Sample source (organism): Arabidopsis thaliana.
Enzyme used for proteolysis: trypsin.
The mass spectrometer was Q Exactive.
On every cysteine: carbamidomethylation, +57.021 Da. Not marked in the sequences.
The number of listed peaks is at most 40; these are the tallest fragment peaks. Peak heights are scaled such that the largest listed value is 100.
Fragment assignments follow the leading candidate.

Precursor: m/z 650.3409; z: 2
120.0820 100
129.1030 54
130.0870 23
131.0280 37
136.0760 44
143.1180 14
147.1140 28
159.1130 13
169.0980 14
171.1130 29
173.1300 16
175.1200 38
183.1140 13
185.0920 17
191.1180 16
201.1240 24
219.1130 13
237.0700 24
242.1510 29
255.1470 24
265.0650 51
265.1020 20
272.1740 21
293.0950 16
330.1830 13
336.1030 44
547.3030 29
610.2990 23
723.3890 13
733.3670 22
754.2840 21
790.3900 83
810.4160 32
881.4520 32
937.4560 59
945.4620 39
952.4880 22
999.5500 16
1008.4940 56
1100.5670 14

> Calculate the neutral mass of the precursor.
1298.667 Da, from (m/z − 1.00728) × 2.

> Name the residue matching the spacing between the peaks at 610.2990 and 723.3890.
With a residue mass of 113.0841, leucine or isoleucine (L/I) matches the gap of 113.0900.

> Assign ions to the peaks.
ion	m/z
y1 +R	175.12
y5	610.30
y6 +I	723.39
y7 +S	810.42
y8 +A	881.45
y9 +A	952.49
b2 +VT	201.12
b2-H2O	183.11
b3-H2O	330.18
a2	173.13
imm. F	120.08
imm. Y	136.08

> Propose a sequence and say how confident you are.
VTFAASISAYNR
Assignment confidence: 99%